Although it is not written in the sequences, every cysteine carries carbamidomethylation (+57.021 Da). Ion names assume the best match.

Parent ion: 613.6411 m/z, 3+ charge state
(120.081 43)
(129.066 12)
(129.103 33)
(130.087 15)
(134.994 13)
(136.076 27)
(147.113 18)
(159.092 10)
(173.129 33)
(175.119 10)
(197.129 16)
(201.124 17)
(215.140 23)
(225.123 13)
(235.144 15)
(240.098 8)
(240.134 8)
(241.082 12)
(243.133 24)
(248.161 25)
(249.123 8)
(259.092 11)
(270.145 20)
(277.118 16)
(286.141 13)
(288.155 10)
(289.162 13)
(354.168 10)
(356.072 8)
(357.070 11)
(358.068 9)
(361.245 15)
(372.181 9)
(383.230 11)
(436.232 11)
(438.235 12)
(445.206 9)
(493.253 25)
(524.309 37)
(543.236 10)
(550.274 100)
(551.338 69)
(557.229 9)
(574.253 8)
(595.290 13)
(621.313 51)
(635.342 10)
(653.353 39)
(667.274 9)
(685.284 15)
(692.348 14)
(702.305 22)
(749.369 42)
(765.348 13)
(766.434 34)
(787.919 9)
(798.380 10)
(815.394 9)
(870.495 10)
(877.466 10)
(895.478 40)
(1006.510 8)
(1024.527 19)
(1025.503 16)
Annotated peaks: y1+ 147.113; y2+ 248.161; y3+ 361.245; y4+ 524.309; y5+ 653.353; y6+ 766.434; y7+ 895.478; y8+ 1024.527; b4+ 445.206; b5+ 574.253; b6+ 702.305; b7+ 815.394; y1-H2O+ 129.103; y1-NH3+ 130.087; y5-H2O+ 635.342; y7-H2O+ 877.466; y8-H2O+ 1006.510; b5-NH3+ 557.229; b6-NH3+ 685.284; imm(Y) 136.076
Candidates: {"TTNQEQLQ[+0.9840]EIEYLTK": "strong"}
PTMs: deamidation on Q8 | Molecular formula: C79H127N19O31 | Calculated monoisotopic mass: 1837.8945 Da | Explained intensity: 33% | Bond coverage: 11 of 14 | Neutral mass: 1837.901 Da | Order not fixed by the main ion series: T1-Q4

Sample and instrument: The sample derives from Homo sapiens. MS/MS fragmentation: HCD.